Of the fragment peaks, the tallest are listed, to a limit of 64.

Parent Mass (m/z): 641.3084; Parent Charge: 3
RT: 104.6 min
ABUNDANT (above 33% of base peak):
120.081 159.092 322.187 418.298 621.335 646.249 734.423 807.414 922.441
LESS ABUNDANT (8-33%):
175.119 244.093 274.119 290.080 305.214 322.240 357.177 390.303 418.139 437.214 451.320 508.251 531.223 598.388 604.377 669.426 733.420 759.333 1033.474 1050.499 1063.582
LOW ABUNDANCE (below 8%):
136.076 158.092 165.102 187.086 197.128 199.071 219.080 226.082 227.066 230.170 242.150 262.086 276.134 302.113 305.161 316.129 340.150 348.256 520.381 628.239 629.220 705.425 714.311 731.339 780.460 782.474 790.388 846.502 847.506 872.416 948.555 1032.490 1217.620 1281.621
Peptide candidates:
- C(+57.02)EQLDLLQDWLADFR | very strong
PTMs: carbamidomethylation on C1 | Formula: C85H128N22O27S | Theoretical neutral mass: 1920.9040 Da | Intensity explained: 62% | Bond coverage: 13 of 14 | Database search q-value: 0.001
Marked peaks: 175.119 is y1, 322.187 is y2, 437.214 is y3, 508.251 is y4, 621.335 is y5, 807.414 is y6, 922.441 is y7, 1050.499 is y8, 290.080 is b2, 418.139 is b3, 531.223 is b4, 646.249 is b5, 759.333 is b6, 872.416 is b7, 158.092 is y1-NH3, 305.161 is y2-NH3, 790.388 is y6-NH3, 1032.490 is y8-H2O, 1033.474 is y8-NH3, 628.239 is b5-H2O, 629.220 is b5-NH3, 262.086 is a2, 731.339 is a6, 242.150 is internal-QL, 244.093 is internal-QD, 274.119 is internal-DW-CO, 302.113 is internal-DW, 357.177 is internal-QLD, 120.081 is Imm-F, 159.092 is Imm-W

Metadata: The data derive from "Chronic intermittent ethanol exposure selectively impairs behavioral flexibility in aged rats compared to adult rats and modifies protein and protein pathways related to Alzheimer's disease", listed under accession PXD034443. Species sampled: Rattus norvegicus. Recorded for this sample: material: hippocampus; time: aged (70 weeks old at start); tmt mix: ethanol gavage and water gavage rats; fraction: 19. The digestion used trypsin. MS instrument: Q Exactive HF.